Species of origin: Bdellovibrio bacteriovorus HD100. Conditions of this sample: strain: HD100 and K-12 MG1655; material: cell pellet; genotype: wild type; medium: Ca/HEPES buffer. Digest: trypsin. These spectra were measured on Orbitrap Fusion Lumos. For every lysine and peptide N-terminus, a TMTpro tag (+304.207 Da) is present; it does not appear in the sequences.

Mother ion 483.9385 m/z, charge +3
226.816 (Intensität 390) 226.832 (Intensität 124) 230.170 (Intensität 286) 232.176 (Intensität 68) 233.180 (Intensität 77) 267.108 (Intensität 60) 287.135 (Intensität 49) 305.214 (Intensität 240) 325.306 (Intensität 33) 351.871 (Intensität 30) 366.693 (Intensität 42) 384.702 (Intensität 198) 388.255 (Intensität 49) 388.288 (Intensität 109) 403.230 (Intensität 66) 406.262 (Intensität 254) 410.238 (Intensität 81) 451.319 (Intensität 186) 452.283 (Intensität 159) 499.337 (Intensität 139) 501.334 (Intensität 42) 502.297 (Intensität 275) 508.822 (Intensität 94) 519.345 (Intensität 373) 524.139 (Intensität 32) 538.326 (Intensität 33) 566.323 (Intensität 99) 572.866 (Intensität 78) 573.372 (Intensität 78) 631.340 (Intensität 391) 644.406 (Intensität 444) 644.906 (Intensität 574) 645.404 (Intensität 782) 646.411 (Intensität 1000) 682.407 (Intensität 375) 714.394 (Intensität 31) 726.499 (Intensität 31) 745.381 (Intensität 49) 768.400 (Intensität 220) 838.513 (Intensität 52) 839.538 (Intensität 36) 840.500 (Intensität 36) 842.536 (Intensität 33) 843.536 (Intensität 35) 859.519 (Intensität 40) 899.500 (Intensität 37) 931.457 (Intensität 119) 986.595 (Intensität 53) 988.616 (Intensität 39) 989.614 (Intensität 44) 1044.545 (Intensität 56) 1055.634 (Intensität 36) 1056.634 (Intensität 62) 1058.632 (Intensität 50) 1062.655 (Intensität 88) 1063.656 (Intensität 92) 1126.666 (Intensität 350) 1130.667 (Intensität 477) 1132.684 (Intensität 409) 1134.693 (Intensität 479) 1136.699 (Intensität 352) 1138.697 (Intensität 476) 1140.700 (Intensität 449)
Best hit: TIYHEVVER (confident, 99%)
Modified residues: only the fixed ones | Calculated monoisotopic mass: 1448.7948 Da | Error: -0.8 ppm | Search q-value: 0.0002 | Source protein: Activator of Hsp90 ATPase homologue 1/2-like C-terminal domain-containing protein (Bd3667, Q6MH87) | Measured neutral mass: 1448.794 Da | Order not fixed by the main ion series: V7-R9
Annotated peaks: y2-NH3 at 287.135 | intact tag at 305.214 | y6++ at 384.702 | y3 at 403.230 | b1 at 406.262 | b4++ at 410.238 | b2-H2O at 501.334 | y4 at 502.297 | b2 at 519.345 | y5 at 631.340 | b3 at 682.407 | y6 at 768.400 | y7 at 931.457 | y8 at 1044.545